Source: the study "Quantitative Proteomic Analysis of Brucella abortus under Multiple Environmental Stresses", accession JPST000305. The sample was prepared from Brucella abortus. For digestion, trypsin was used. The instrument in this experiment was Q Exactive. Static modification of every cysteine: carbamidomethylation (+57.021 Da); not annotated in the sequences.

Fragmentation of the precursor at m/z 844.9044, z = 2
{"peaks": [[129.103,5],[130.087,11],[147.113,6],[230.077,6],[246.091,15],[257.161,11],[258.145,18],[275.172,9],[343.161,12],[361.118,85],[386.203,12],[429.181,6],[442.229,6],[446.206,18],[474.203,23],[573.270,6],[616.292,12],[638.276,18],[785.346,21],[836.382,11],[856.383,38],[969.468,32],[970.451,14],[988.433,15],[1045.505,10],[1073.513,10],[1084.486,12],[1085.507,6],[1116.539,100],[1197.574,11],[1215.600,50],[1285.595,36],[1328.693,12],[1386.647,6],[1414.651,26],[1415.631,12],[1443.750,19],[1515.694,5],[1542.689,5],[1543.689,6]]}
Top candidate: MNDLVFIAFPDEQK with a sodium ion in place of a proton (+21.982 Da) (unlocalised) 0.90
From protein: DUF1269 domain-containing protein (BruAb2_0845, Q577E7); Measured neutral mass: 1687.794 Da
Annotation:
| m/z | ion |
|---|---|
| 147.113 | y1+ |
| 275.172 | y2+ |
| 638.276 | y5+ |
| 785.346 | y6+ |
| 856.383 | y7+ |
| 969.468 | y8+ |
| 1116.539 | y9+ |
| 1215.600 | y10+ |
| 1328.693 | y11+ |
| 246.091 | b2+ |
| 361.118 | b3+ |
| 474.203 | b4+ |
| 573.270 | b5+ |
| 1285.595 | b11+ |
| 1414.651 | b12+ |
| 1542.689 | b13+ |
| 129.103 | y1-H2O+ |
| 130.087 | y1-NH3+ |
| 257.161 | y2-H2O+ |
| 258.145 | y2-NH3+ |
| 386.203 | y3-H2O+ |
| 446.206 | a4+ |
| 1386.647 | a12+ |
| 836.382 | precursor-NH3++ |
| 230.077 | int ND |
| 343.161 | int NDL |
| 442.229 | int NDLV |
| 1543.689 | b13+ M+1 |